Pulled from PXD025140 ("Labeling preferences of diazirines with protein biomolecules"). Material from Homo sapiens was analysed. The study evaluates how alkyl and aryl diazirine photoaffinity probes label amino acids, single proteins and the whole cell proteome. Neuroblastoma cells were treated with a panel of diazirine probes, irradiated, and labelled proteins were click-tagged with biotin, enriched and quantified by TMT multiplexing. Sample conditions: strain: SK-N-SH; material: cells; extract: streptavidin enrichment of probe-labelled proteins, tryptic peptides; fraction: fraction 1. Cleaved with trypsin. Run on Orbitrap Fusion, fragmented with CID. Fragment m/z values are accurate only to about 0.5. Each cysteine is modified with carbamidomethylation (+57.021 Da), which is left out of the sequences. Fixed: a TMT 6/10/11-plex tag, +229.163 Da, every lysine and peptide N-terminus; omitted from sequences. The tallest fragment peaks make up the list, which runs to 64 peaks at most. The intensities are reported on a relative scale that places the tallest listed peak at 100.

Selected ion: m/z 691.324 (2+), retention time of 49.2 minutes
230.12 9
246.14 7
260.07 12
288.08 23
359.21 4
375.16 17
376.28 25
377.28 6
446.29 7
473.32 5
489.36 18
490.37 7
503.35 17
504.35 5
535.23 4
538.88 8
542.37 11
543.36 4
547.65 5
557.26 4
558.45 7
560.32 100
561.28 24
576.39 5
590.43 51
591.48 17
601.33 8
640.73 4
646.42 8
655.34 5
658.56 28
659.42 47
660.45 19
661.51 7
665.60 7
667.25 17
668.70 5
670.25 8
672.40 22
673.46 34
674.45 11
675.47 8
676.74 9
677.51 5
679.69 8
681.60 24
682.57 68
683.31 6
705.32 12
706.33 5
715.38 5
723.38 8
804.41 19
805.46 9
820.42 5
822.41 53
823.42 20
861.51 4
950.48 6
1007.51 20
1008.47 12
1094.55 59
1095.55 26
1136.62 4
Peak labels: y2+ +IR 288.08; y4+ +SA 446.29; b8+ 1094.55; p-H2O++ 682.57; b8+ 13C 1095.55
Possible identities:
1) EMTDDDSAIR	very likely, 95%
Elemental formula: C52[13C]4H93N14[15N]O23S | Calculated monoisotopic mass: 1380.6394 Da | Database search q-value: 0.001 | Source protein: ATP-dependent RNA helicase DHX30 (DHX30, Q7L2E3) | Organism: Homo sapiens | Neutral mass: 1380.633 Da | Cleavage: one end was not made by the enzyme